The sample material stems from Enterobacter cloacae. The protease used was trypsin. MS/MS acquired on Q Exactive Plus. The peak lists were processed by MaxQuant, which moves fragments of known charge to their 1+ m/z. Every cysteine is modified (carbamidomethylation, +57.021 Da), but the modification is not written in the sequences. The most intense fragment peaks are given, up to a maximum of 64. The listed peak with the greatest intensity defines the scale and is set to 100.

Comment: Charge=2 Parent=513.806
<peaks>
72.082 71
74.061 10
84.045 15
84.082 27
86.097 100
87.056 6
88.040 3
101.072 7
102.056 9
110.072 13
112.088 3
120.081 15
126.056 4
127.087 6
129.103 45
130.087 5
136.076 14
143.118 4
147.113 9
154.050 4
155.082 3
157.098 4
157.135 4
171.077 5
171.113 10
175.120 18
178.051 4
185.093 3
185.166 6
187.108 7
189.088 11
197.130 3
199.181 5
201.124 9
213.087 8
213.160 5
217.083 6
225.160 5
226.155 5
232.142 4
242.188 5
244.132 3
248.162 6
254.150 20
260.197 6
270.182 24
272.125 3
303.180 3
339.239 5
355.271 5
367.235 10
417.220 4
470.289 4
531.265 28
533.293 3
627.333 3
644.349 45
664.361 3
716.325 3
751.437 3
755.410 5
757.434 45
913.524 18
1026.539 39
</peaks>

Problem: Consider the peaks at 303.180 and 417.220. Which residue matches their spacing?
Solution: A residue mass of 114.043, that of asparagine (N), matches the observed gap of 114.040.

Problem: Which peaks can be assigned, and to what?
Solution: imm. L/I 86.097 | imm. V 72.082 | y5 644.349 | y6 757.434 | int. GV-CO 129.103 | y4 531.265 | b3 270.182 | y8 913.524 | y1 175.120 | imm. Q-NH3 84.045 | b2 171.113 | imm. Q 101.072 | imm. N 87.056 | int. VL-CO 185.166 | a3 242.188 | int. VL 213.160 | int. GV 157.098 | a2 143.118 | y3 417.220 | y2 303.180 | imm. R-NH3 112.088

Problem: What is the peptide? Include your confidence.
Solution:
* LGVLLNNQR (99%)